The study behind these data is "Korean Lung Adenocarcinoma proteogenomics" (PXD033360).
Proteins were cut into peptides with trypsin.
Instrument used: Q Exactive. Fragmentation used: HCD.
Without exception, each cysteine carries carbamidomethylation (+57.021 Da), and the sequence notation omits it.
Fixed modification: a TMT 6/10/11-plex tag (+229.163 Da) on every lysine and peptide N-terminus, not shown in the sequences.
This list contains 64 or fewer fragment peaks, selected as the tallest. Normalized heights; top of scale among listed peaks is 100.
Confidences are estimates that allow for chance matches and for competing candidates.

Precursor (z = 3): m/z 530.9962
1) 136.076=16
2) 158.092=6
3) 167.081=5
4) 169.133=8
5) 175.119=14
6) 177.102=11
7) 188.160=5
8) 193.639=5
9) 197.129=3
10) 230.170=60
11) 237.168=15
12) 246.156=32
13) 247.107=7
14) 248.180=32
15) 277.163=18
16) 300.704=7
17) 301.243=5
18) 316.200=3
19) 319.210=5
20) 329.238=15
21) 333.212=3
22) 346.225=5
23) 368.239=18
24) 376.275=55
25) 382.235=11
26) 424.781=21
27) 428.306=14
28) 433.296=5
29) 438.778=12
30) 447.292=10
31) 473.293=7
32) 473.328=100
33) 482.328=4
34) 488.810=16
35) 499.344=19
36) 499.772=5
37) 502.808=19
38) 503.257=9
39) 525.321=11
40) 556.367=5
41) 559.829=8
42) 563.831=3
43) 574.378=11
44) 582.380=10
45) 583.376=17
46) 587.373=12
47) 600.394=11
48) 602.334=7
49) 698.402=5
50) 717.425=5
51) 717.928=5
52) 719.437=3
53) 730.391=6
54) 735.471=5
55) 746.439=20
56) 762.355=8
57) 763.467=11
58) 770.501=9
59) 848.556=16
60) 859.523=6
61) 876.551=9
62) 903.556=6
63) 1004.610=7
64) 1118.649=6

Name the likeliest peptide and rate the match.
RITYLQNPK (prob. 0.99)

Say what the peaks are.
imm. Y 136.076, b1++ 193.639, whole tag 230.170, y2++ 237.168, b3++ 300.704, y1 376.275, b4++ 382.235, b5++ 438.778, y2 473.328, b2-NH3 482.328, b6++ 502.808, p-NH3+++ 525.321, b7++ 559.829, b3-NH3 583.376, y3 587.373, y4-NH3 698.402, a4 735.471, b4-NH3 746.439, b4 763.467, a5 848.556, b5-NH3 859.523, b5 876.551, b6 1004.610, b7 1118.649

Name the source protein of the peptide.
Alpha-(1,6)-fucosyltransferase (FUT8, Q9BYC5), residues 194 to 202.

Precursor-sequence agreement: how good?
Calculated m/z: 530.9959; error: +0.5 ppm.

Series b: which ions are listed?
b1, b3, b4, b5, b6 and b7.

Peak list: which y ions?
y1, y2 and y3.